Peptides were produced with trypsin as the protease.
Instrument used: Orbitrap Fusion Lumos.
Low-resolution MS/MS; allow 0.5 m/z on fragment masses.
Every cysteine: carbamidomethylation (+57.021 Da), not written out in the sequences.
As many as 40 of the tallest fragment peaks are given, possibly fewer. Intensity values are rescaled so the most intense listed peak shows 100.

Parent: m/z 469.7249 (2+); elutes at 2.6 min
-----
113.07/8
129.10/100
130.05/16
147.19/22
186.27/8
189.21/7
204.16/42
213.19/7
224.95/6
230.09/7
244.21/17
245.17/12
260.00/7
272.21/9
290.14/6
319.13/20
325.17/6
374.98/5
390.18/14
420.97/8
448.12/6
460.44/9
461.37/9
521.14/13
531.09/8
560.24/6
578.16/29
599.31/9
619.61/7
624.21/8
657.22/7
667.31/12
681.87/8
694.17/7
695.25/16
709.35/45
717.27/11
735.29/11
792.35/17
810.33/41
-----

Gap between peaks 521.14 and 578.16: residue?
Observed difference: 57.02. Matching residue: glycine (G). Residue mass: 57.02.

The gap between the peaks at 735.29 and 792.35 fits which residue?
The spacing comes out at 57.06. That corresponds to glycine (G), residue mass 57.02.

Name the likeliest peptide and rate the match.
KTMGMADGK
Confidence: very high
Lower-ranked matches: none

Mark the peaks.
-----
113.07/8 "none"
129.10/100 "y1-H2O"
130.05/16 "none"
147.19/22 "y1"
186.27/8 "none"
189.21/7 "none"
204.16/42 "y2"
213.19/7 "b2-NH3"
224.95/6 "none"
230.09/7 "b2"
244.21/17 "none"
245.17/12 "none"
260.00/7 "none"
272.21/9 "none"
290.14/6 "none"
319.13/20 "y3"
325.17/6 "none"
374.98/5 "none"
390.18/14 "y4"
420.97/8 "none"
448.12/6 "none"
460.44/9 "none"
461.37/9 "none"
521.14/13 "y5"
531.09/8 "none"
560.24/6 "y6-H2O"
578.16/29 "y6"
599.31/9 "none"
619.61/7 "none"
624.21/8 "none"
657.22/7 "none"
667.31/12 "none"
681.87/8 "none"
694.17/7 "none"
695.25/16 "none"
709.35/45 "y7"
717.27/11 "b7-H2O"
735.29/11 "b7"
792.35/17 "b8"
810.33/41 "y8"
-----